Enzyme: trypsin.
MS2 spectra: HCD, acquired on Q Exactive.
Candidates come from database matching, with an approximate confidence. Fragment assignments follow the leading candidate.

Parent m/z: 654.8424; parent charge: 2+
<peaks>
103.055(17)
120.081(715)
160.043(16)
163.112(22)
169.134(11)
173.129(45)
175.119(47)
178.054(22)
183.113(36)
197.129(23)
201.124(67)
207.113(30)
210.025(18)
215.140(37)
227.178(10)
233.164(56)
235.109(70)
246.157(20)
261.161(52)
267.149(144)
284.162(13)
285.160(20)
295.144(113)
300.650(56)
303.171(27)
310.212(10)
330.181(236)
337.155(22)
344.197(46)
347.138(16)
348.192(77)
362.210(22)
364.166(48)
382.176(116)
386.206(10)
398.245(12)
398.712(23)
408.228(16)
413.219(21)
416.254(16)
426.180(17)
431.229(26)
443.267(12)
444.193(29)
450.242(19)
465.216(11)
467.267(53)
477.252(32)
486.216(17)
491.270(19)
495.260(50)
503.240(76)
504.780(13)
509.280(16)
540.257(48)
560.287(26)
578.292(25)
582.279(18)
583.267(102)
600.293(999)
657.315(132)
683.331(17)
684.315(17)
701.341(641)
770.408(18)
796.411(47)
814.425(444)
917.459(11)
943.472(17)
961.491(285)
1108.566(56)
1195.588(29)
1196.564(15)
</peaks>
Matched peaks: 175.119: y1; 246.157: y2; 503.240: y4; 600.293: y5; 300.650: y5++; 701.341: y6; 814.425: y7; 961.491: y8; 1108.566: y9; 1195.588: y10; 201.124: b2; 348.192: b3; 495.260: b4; 486.216: y4-NH3; 583.267: y5-NH3; 683.331: y6-H2O; 684.315: y6-NH3; 796.411: y7-H2O; 398.712: y7-H2O++; 183.113: b2-H2O; 330.181: b3-H2O; 477.252: b4-H2O; 173.129: a2; 467.267: a4; 197.129: internal-LT-H2O; 207.113: internal-SF-CO; 215.140: internal-LT; 233.164: internal-FL-CO; 235.109: internal-SF; 261.161: internal-FL; 267.149: internal-FF-CO; 295.144: internal-FF; 344.197: internal-FLT-H2O; 362.210: internal-FLT; 364.166: internal-SFF-H2O; 382.176: internal-SFF; 408.228: internal-FFL; 426.180: internal-PPC[Carbamidomethyl]A; 509.280: internal-FFLT; 120.081: Imm-F
Best candidate: LSFFLTPPC[Carbamidomethyl]AR
Certainty: confident
Modifications: carbamidomethylation on C9
Calculated mass: 1307.6696 Da
Mass error: +0.5 ppm
Bond coverage: 9 of 10
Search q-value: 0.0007
Protein match: Signal transducer and activator of transcription 1-alpha/beta (STAT1, P42224)
Observed mass: 1307.670 Da
Peptide ends: one end was not made by the enzyme
Residues whose order the peaks leave open: P8-C9